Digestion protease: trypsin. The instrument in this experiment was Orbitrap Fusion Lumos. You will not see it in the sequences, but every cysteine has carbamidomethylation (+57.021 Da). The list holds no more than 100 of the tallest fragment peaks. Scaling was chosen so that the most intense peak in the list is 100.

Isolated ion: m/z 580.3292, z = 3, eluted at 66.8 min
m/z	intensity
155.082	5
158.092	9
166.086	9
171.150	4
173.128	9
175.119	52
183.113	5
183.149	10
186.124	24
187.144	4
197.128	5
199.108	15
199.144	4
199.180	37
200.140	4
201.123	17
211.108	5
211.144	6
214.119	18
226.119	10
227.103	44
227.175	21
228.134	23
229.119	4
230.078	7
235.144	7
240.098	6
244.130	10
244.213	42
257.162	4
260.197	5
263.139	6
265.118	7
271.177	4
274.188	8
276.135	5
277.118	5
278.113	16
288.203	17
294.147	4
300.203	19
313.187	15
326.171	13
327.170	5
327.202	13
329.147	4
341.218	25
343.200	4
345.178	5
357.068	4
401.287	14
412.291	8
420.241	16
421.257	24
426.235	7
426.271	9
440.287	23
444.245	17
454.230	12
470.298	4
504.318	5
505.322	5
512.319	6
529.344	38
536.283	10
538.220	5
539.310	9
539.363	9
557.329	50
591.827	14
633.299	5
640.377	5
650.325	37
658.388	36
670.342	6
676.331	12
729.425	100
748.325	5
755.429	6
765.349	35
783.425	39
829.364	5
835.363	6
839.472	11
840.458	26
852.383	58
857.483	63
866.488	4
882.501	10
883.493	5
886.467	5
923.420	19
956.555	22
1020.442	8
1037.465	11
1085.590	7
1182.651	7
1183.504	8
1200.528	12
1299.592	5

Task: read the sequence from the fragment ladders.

The precursor has m/z 580.3292 and charge 3+, which gives a neutral mass of 1737.966 Da.

y ions read from the C-terminal end; the starting point is water plus a proton (19.018):
y1 175.119: +156.101 = R
y2 288.203: +113.084 = L/I
y3 401.287: +113.084 = L/I
y4 529.344: +128.057 = Q
y5 658.388: +129.044 = E
y6 729.425: +71.037 = A
y7 857.483: +128.058 = Q
y8 956.555: +99.072 = V
y9 1085.590: +129.035 = E
y10 1182.651: +97.061 = P
Last y -> MH+ (whole peptide): 556.32 = a gap that this step does not resolve

Here is the b series, read from the N-terminus and starting from a proton (1.007):
b2 244.130: +243.123 = a gap consistent with D + K, or R + S
b3 345.178: +101.048 = T
b4 444.245: +99.067 = V
b5 557.329: +113.084 = L/I
b7 783.425: +226.096 = a gap consistent with E + P
b8 882.501: +99.076 = V

These steps get as far as [243.123 Da]TVLPEVQAEQLLR, leaving the gaps open. I and L are not distinguished.

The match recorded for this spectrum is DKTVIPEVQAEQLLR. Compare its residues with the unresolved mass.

Gap 243.123 -> DK (243.122)
Whole peptide: calculated 1737.962 Da, measured 1737.966.

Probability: 0.99
Fragment annotation: {"y1-NH3+": 158.092, "int. TV-CO": 173.128, "y1+": 175.119, "int. TV-H2O": 183.113, "int. IP-CO": 183.149, "int. VQ-CO": 200.140, "int. TV": 201.123, "int. EV-H2O": 211.108, "int. IP": 211.144, "b2-H2O+": 226.119, "b2-NH3+": 227.103, "int. VQ": 228.134, "int. EV": 229.119, "b2+": 244.130, "y2-NH3+": 271.177, "y2+": 288.203, "int. PEV": 326.171, "int. QAE": 329.147, "b3+": 345.178, "y3+": 401.287, "y7-H2O++": 420.241, "b4-H2O+": 426.235, "b4+": 444.245, "int. PEVQ": 454.230, "y4-NH3+": 512.319, "y4+": 529.344, "b5+": 557.329, "y10++": 591.827, "y5-H2O+": 640.377, "y5+": 658.388, "y6+": 729.425, "a7+": 755.429, "b7+": 783.425, "y7-H2O+": 839.472, "y7-NH3+": 840.458, "y7+": 857.483, "b8+": 882.501, "y8+": 956.555, "y9+": 1085.590, "y10+": 1182.651}
Another precursor seems to contribute: ILNVVYNASDNDFVR, charge 3, m/z 580.30; its peaks: b2+ 227.175, y2+ 274.188, b3+ 341.218, y3+ 421.257, b4+ 440.287, y4+ 536.283, y5+ 650.325, y6+ 765.349, y7+ 852.383, y8+ 923.420, y9+ 1037.465, y10+ 1200.528, y11+ 1299.592